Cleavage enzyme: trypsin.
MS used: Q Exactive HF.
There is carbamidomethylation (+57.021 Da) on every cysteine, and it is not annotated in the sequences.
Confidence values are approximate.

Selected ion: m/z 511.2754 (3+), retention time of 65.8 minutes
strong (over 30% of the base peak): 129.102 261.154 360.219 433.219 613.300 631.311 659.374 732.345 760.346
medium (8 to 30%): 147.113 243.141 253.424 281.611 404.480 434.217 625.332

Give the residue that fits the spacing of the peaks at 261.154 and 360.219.
Here the gap is 99.065, a match for valine (V) with its residue mass of 99.068.

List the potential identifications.
RFEPTELGEIVNK 0.99

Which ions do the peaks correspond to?
147.113 (y1), 261.154 (y2), 360.219 (y3), 659.374 (y6), 433.219 (b3), 631.311 (b5), 129.102 (y1-H2O), 613.300 (b5-H2O)

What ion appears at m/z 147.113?
The ion at m/z 147.113 is y1, corresponding to the last residue (K), charge 1+.

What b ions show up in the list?
b3 and b5.

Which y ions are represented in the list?
y1, y2, y3 and y6.